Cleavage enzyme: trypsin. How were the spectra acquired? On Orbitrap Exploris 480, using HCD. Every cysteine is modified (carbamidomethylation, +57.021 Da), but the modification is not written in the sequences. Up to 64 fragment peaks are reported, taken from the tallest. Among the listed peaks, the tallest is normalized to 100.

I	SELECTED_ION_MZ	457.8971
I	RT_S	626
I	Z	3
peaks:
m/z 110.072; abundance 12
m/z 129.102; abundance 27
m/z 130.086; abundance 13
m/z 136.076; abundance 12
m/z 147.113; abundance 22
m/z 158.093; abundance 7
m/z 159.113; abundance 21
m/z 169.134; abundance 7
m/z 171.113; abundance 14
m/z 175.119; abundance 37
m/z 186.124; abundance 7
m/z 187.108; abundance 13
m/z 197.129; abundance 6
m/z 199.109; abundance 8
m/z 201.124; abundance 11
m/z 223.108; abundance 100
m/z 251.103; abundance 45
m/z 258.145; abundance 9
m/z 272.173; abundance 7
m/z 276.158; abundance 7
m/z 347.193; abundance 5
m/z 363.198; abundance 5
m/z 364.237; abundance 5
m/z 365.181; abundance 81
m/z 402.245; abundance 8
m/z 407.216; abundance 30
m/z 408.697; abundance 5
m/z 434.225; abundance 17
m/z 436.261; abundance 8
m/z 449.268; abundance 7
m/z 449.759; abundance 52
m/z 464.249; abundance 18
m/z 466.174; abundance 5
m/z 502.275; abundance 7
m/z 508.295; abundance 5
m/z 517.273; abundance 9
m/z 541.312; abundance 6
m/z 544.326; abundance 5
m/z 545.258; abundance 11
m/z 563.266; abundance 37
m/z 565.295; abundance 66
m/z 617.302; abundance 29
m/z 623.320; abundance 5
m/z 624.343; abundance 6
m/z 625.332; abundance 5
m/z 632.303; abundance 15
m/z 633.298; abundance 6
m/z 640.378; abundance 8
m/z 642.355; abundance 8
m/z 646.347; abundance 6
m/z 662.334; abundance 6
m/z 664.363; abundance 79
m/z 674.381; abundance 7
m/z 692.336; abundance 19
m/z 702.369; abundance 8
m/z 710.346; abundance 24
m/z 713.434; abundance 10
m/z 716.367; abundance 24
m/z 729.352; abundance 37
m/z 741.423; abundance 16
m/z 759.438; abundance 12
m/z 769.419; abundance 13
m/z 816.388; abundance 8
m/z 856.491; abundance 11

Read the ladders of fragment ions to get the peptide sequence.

The precursor, m/z 457.8971 with charge state 3+, has neutral mass 1370.669 Da.

From a start of water plus a proton (19.018), the y ions read from the C-terminal end:
y1 147.113: +128.095 = K
y2 276.158: +129.045 = E
y3 347.193: +71.035 = A
y4 434.225: +87.032 = S
y5 563.266: +129.041 = E
y6 662.334: +99.068 = V
From the last y ion to the whole peptide (MH+): 709.34 = an open gap

For the b series, read from the N-terminus and start from a proton (1.007):
b ion 364.237: +363.230 = an open gap
b ion 508.295: +144.058 = a gap, perhaps G + S
b ion 623.320: +115.025 = D
b ion 710.346: +87.026 = S

Result: (363.230 Da)(144.058 Da)DSVESAEK, incomplete where a mass is shown.

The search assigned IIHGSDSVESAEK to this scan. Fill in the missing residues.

IIH accounts for the 363.230 gap (calc. 363.227).
GS accounts for the 144.058 gap (calc. 144.053).
The whole peptide comes to 1370.668 Da, against 1370.669 measured.

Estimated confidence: 99%
Annotation:
110.072 immonium H
129.102 y(1)-18
130.086 y(1)-17
147.113 y(1)
258.145 y(2)-18
276.158 y(2)
347.193 y(3)
364.237 b(3)
434.225 y(4)
508.295 b(5)
545.258 y(5)-18
563.266 y(5)
623.320 b(6)
662.334 y(6)
692.336 b(7)-18
710.346 b(7)